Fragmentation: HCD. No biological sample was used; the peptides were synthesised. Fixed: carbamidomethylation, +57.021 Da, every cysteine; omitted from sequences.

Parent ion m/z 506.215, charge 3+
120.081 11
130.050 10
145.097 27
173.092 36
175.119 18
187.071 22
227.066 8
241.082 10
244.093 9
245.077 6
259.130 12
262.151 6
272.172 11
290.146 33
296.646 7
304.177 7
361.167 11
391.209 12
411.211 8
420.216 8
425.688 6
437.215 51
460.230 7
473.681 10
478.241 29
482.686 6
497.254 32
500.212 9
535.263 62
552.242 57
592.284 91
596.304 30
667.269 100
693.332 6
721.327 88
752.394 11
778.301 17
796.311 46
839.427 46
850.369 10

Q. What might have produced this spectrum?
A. RFSSGGEEDDFDR
Assignment confidence: 99%
Lower-ranked matches: none

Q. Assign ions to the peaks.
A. 175.119 (y1), 290.146 (y2), 437.215 (y3), 552.242 (y4), 667.269 (y5), 796.311 (y6), 304.177 (b2), 391.209 (b3), 478.241 (b4), 535.263 (b5), 592.284 (b6), 296.646 (b6^2), 721.327 (b7), 361.167 (b7^2), 850.369 (b8), 425.688 (b8^2), 778.301 (y6-H2O), 482.686 (y8-H2O^2), 460.230 (b4-H2O), 259.130 (b5-H2O^2), 693.332 (a7), 500.212 (precursor-H2O^3), 187.071 (int. GE), 227.066 (int. ED-H2O), 244.093 (int. GGE), 245.077 (int. ED), 120.081 (F immonium)